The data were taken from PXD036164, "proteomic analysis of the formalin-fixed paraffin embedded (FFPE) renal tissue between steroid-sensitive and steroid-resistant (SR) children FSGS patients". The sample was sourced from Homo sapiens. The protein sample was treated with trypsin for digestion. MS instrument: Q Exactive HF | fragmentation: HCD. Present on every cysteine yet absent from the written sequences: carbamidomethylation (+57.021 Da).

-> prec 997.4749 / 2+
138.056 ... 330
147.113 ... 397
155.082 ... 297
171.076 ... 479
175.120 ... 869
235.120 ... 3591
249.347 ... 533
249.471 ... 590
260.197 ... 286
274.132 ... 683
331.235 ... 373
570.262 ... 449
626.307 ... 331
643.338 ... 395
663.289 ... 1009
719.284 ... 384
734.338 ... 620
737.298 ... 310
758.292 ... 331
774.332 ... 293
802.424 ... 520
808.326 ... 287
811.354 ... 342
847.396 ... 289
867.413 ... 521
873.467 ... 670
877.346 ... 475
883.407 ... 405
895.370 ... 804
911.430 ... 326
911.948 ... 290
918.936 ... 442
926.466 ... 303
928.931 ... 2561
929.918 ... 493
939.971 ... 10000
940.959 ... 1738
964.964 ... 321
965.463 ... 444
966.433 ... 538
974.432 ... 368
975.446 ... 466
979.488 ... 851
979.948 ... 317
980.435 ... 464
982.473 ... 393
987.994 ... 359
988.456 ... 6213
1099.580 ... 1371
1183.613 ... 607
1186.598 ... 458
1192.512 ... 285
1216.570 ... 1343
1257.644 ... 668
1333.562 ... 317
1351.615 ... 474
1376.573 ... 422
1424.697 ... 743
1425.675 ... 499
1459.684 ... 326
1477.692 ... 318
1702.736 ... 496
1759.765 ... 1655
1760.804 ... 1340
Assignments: [(147.113, "y1 +K"), (260.197, "y2 +L"), (331.235, "y3 +A"), (873.467, "y11"), (1099.580, "y13 +PE"), (1186.598, "y14 +S"), (1257.644, "y15 +A"), (1459.684, "y17 +SD"), (928.931, "y22^2+"), (235.120, "b2 +HP"), (737.298, "b8"), (808.326, "b9 +A"), (895.370, "b10 +S"), (274.132, "b3-H2O"), (719.284, "b8-H2O"), (877.346, "b10-H2O"), (988.456, "prec-H2O^2+")]
Hits:
- HPGGGESDASPEAGSGGGGVALK: 90%
PTMs: none
Chemical formula: C81H128N26O33
Monoisotopic mass: 1992.9137 Da
Share of listed intensity explained: 36%
Backbone bonds with an ion: 10 of 22
Protein match: Large neutral amino acids transporter small subunit 2 (SLC7A8, Q9UHI5)
Residues: 15-37
Taxon: Homo sapiens
Residues whose order the peaks leave open: G3-E6, S7-D8, P11-E12, A13-V20